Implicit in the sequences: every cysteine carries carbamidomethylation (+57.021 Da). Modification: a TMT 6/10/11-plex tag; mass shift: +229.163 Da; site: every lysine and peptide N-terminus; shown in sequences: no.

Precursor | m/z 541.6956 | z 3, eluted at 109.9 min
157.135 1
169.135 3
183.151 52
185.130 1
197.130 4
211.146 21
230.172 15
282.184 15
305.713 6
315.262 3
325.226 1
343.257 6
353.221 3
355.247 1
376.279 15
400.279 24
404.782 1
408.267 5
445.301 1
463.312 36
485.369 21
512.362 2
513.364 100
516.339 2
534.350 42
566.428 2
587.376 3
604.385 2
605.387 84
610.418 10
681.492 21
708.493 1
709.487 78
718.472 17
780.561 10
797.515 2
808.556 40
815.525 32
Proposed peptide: LGIPVVPIAASK
Assignment confidence: 0.99
Mods: only the fixed ones
Formula: C71[13C]8H137N15[15N]2O18
Explained intensity: 97%
Source protein: Ferrous iron transport protein B (Dhaf_0292, B8G0U1)
Precursor neutral mass: 1622.065 Da
Assigned peaks: 376.279 [y1]; 463.312 [y2]; 534.350 [y3]; 605.387 [y4]; 718.472 [y5]; 815.525 [y6]; 408.267 [y6^2]; 343.257 [b1]; 400.279 [b2]; 513.364 [b3]; 610.418 [b4]; 709.487 [b5]; 808.556 [b6]; 445.301 [y2-H2O]; 516.339 [y3-H2O]; 587.376 [y4-H2O]; 797.515 [y6-H2O]; 315.262 [a1]; 485.369 [a3]; 681.492 [a5]; 780.561 [a6]; 157.135 [int(IA-CO)]; 169.135 [int(PV-CO)]; 183.151 [int(IP-CO)]; 185.130 [int(IA)]; 197.130 [int(PV)]; 211.146 [int(IP)]; 282.184 [int(PIA)]; 353.221 [int(PIAA)]; 230.172 [intact tag]

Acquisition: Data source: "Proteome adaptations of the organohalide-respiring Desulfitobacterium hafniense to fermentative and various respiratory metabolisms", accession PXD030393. The sample analysed here came from Desulfitobacterium hafniense DCB-2. Sample details: strain: DCB-2; material: cells; extract: OFF-Gel peptide fraction; fraction: 12. Enzyme used for proteolysis: trypsin. For these measurements the instrument was Orbitrap Fusion Lumos and fragmentation was done by HCD.